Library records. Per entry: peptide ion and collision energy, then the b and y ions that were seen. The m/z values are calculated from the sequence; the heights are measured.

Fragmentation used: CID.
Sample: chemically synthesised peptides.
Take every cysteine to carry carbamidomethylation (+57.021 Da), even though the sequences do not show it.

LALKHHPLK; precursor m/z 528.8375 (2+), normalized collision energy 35
185.128/92 [b2] 213.657/3 [b4^2+] 260.197/40 [y2] 282.187/2 [b5^2+] 298.213/72 [b3] 316.187/18 [y5^2+] 350.716/12 [b6^2+] 357.250/589 [y3]
380.235/46 [y6^2+] 399.243/52 [b7^2+] 426.307/106 [b4] 436.777/520 [y7^2+] 455.785/999 [b8^2+] 472.295/257 [y8^2+] 494.309/249 [y4] 563.366/51 [b5]
631.367/726 [y5] 700.425/746 [b6] 759.462/189 [y6] 797.478/40 [b7] 872.547/109 [y7] 910.562/241 [b8] 943.584/8 [y8]

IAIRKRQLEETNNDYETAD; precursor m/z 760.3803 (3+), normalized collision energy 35
298.213/1 [b3] 306.130/33 [y3] 369.758/6 [b6^2+] 435.172/14 [y4] 454.314/3 [b4] 490.330/8 [b8^2+] 554.851/31 [b9^2+] 582.409/6 [b5]
598.235/30 [y5] 619.372/40 [b10^2+] 669.896/20 [b11^2+] 713.262/6 [y6] 726.918/38 [b12^2+] 738.510/4 [b6] 783.939/41 [b13^2+] 827.305/4 [y7]
841.453/496 [b14^2+] 849.366/4 [y14^2+] 866.568/6 [b7] 922.984/373 [b15^2+] 941.348/7 [y8] 979.652/51 [b8] 987.506/999 [b16^2+] 1038.029/307 [b17^2+]
1042.396/6 [y9] 1048.006/6 [y17^2+] 1073.548/95 [b18^2+] 1083.525/2 [y18^2+] 1108.695/1 [b9] 1171.439/3 [y10] 1237.738/1 [b10] 1300.481/1 [y11]
1413.565/1 [y12] 1541.624/1 [y13]

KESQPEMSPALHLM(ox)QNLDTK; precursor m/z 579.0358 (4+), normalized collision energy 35
173.092/6 [b3^2+] 182.097/1 [y3^2+] 237.121/10 [b4^2+] 248.160/47 [y2] 258.145/36 [b2] 285.648/46 [b5^2+] 345.177/24 [b3] 350.169/245 [b6^2+]
363.187/4 [y3] 410.217/12 [y10^3+] 415.689/165 [b7^2+] 433.208/30 [y7^2+] 459.205/230 [b8^2+] 466.247/211 [y12^3+] 473.235/253 [b4] 476.271/23 [y4]
483.578/26 [b13^3+] 495.257/112 [y13^3+] 507.732/116 [b9^2+] 532.590/40 [b14^3+] 538.937/196 [y14^3+] 543.250/53 [b10^2+] 558.279/79 [y9^2+] 570.288/438 [b5]
575.276/1 [b15^3+] 590.314/12 [y5] 613.291/15 [b16^3+] 614.303/287 [y16^3+] 614.821/287 [y10^2+] 650.340/61 [y11^2+] 650.985/12 [b17^3+] 668.322/20 [b12^2+]
685.999/28 [y18^3+] 698.866/784 [y12^2+] 699.331/784 [b6] 718.373/51 [y6] 724.864/29 [b13^2+] 729.014/13 [y19^3+] 742.382/676 [y13^2+] 798.381/7 [b14^2+]
807.903/999 [y14^2+] 830.371/52 [b7] 862.411/6 [b15^2+] 865.408/11 [y7] 872.424/33 [y15^2+] 917.403/36 [b8] 919.432/11 [b16^2+] 920.950/9 [y16^2+]
975.974/3 [b17^2+] 978.492/5 [y8] 984.979/3 [y17^2+] 1014.456/9 [b9] 1028.495/12 [y18^2+] 1033.488/1 [b18^2+] 1115.551/3 [y9]

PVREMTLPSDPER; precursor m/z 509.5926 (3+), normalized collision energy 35
175.119/16 [y1] 177.118/1 [b3^2+] 197.128/9 [b2] 201.111/5 [y3^2+] 241.640/2 [b4^2+] 258.624/9 [y4^2+] 302.140/7 [y5^2+] 307.160/22 [b5^2+]
350.667/999 [y6^2+] 353.230/51 [b3] 357.684/48 [b6^2+] 401.214/249 [y3] 407.209/67 [y7^2+] 414.226/439 [b7^2+] 462.752/68 [b8^2+] 482.272/25 [b4]
506.268/3 [b9^2+] 516.241/47 [y4] 523.253/3 [y9^2+] 563.782/156 [b10^2+] 603.273/215 [y5] 612.308/11 [b11^2+] 613.313/72 [b5] 665.825/19 [y11^2+]
676.829/10 [b12^2+] 700.326/764 [y6] 714.360/141 [b6] 715.359/61 [y12^2+] 813.410/8 [y7] 827.444/589 [b7] 914.458/3 [y8] 1011.529/1 [b9]
1126.556/1 [b10]

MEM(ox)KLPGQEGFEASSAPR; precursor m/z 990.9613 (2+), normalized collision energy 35
343.209/3 [y3] 408.126/22 [b3] 430.241/6 [y4] 461.225/2 [y9^2+] 517.273/15 [y5] 525.746/3 [y10^2+] 536.221/69 [b4] 559.254/2 [b10^2+]
588.310/29 [y6] 589.775/8 [y11^2+] 618.286/2 [y12^2+] 649.305/170 [b5] 666.813/10 [y13^2+] 697.310/1 [b12^2+] 717.353/16 [y7] 723.355/14 [y14^2+]
746.358/5 [b6] 776.345/2 [b14^2+] 787.402/25 [y15^2+] 803.379/4 [b7] 819.861/3 [b15^2+] 855.379/4 [b16^2+] 860.920/89 [y16^2+] 864.421/9 [y8]
921.442/61 [y9] 931.438/12 [b8] 1050.485/39 [y10] 1060.480/21 [b9] 1117.502/2 [b10] 1178.544/12 [y11] 1235.565/31 [y12] 1264.570/4 [b11]
1332.618/999 [y13] 1393.613/18 [b12] 1445.702/93 [y14] 1464.650/9 [b13] 1551.682/4 [b14] 1573.797/13 [y15] 1638.714/6 [b15] 1709.751/11 [b16]
1720.832/2 [y16] 1806.804/1 [b17] 1849.875/1 [y17]

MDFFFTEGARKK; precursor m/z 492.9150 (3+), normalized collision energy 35
147.113/4 [y1] 216.158/1 [y3^2+] 247.075/115 [b2] 275.208/2 [y2] 280.187/9 [y5^2+] 344.709/5 [y6^2+] 394.143/40 [b3] 395.233/38 [y7^2+]
431.309/4 [y3] 468.767/206 [y8^2+] 502.346/2 [y4] 541.212/10 [b4] 542.301/128 [y9^2+] 559.367/9 [y5] 601.769/3 [b10^2+] 615.835/446 [y10^2+]
665.816/29 [b11^2+] 673.349/999 [y11^2+] 688.280/9 [b5] 688.410/9 [y6] 789.328/4 [b6] 789.458/4 [y7] 918.370/1 [b7] 936.526/1 [y8]
975.392/1 [b8] 1046.429/1 [b9] 1202.530/2 [b10]